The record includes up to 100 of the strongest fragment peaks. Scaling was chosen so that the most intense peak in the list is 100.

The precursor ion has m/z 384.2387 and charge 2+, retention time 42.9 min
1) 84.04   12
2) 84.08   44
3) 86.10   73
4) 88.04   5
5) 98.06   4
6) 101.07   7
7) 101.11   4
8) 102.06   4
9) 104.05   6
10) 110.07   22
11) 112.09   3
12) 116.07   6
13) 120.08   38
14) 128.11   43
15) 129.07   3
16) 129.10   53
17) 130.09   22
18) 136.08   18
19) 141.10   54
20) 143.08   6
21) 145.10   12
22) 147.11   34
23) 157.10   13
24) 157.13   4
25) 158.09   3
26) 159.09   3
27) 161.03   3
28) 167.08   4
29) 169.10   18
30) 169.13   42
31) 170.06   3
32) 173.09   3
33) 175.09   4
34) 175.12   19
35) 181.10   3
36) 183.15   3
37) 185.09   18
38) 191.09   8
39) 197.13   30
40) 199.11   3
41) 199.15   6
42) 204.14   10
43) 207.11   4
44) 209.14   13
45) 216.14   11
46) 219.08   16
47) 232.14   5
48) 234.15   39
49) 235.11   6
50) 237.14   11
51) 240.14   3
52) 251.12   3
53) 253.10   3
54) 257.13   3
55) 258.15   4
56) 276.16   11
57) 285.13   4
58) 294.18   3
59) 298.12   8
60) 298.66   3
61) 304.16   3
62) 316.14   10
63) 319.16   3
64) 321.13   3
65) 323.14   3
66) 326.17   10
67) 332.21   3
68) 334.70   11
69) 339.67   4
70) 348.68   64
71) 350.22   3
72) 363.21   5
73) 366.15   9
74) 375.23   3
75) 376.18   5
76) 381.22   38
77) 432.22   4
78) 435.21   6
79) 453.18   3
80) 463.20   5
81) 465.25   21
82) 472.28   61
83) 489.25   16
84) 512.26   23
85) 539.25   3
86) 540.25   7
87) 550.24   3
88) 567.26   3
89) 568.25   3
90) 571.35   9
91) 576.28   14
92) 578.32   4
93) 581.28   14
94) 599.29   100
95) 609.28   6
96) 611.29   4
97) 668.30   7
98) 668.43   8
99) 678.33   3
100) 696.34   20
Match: VPVPVEK (prob. 99%)
Modified residues: none | Molecular formula: C36H62N8O10 | Share of listed intensity explained: 26% | Bond coverage: 6 of 6 | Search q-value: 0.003 | Precursor neutral mass: 766.463 Da
Annotation:
mz,ion
84.04,E-H2O immonium
84.08,K-NH3 immonium
101.11,K immonium
102.06,E immonium
129.10,y1-H2O
130.09,y1-NH3
147.11,y1
169.13,a2
197.13,b2
258.15,y2-H2O
276.16,y2
334.70,y6++
375.23,y3
472.28,y4
571.35,y5

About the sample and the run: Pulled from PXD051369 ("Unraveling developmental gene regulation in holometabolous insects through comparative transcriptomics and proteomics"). Sample organism: Bombyx mori. Recorded for this sample: material: whole animal; time: egg, freshly laid (white); stage: egg. Digest: trypsin. Acquisition: HCD on Orbitrap Exploris 480.